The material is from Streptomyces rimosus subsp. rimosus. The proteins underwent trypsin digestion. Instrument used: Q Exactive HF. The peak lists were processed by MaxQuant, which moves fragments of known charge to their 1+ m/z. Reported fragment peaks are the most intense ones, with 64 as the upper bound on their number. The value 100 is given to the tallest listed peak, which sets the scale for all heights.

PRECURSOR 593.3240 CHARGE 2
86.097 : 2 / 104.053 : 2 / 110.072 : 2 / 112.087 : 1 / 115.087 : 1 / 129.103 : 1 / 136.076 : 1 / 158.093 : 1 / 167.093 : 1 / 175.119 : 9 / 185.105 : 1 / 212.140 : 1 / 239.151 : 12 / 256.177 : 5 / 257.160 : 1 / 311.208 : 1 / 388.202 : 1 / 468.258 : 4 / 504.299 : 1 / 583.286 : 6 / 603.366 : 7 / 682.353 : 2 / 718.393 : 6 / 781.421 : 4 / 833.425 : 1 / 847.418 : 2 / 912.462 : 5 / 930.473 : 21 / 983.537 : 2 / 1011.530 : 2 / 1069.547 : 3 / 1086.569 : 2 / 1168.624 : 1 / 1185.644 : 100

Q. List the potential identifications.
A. VRPDDVVMVR
Confidence: 0.99

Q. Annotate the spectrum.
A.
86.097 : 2 [unknown] / 104.053 : 2 [immonium M] / 110.072 : 2 [unknown] / 112.087 : 1 [immonium R-NH3] / 115.087 : 1 [unknown] / 129.103 : 1 [unknown] / 136.076 : 1 [unknown] / 158.093 : 1 [y1-NH3] / 167.093 : 1 [unknown] / 175.119 : 9 [y1] / 185.105 : 1 [unknown] / 212.140 : 1 [unknown] / 239.151 : 12 [b2-NH3] / 256.177 : 5 [b2] / 257.160 : 1 [y2-NH3] / 311.208 : 1 [unknown] / 388.202 : 1 [y3-NH3] / 468.258 : 4 [b4] / 504.299 : 1 [y4] / 583.286 : 6 [b5] / 603.366 : 7 [y5] / 682.353 : 2 [b6] / 718.393 : 6 [y6] / 781.421 : 4 [b7] / 833.425 : 1 [y7] / 847.418 : 2 [unknown] / 912.462 : 5 [b8] / 930.473 : 21 [y8] / 983.537 : 2 [a9] / 1011.530 : 2 [b9] / 1069.547 : 3 [y9-NH3] / 1086.569 : 2 [y9] / 1168.624 : 1 [unknown] / 1185.644 : 100 [parent]